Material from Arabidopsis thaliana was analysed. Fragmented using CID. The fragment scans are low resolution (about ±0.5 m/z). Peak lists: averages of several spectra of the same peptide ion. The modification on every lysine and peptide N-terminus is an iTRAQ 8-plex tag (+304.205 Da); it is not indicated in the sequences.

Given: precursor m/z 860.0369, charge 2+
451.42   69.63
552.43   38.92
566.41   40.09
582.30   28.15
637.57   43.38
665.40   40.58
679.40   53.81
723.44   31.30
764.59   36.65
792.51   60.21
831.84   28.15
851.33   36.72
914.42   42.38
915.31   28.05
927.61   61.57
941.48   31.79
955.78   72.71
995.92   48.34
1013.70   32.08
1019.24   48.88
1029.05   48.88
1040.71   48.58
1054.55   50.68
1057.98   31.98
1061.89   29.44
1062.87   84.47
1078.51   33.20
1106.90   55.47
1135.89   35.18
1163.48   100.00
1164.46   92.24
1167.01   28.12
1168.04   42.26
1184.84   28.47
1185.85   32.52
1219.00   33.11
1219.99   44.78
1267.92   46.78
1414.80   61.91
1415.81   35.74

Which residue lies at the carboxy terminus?
The residue is lysine (K).

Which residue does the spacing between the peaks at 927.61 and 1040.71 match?
They sit 113.10 apart, and that matches leucine or isoleucine (L/I) (residue mass 113.08).

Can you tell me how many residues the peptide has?
Number of residues: 9.

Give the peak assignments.
y1 451.42; y5 927.61; b4 792.51; b3 679.40; b6 1054.55; y6 1040.71; y8 1267.92; y3 665.40; b2 566.41; y2 552.43; p-18^2+ 851.33; y4 764.59

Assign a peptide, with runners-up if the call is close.
FNLIYVITK [confident, 99%]

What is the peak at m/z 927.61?
That's y5 at m/z 927.61, in other words the last 5 residues (YVITK), charge 1+.

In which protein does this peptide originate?
Clathrin heavy chain 1 (CHC1, Q0WNJ6), residues 283 to 291; number of other genes with the same peptide: 1.

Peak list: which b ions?
b2, b3, b4 and b6.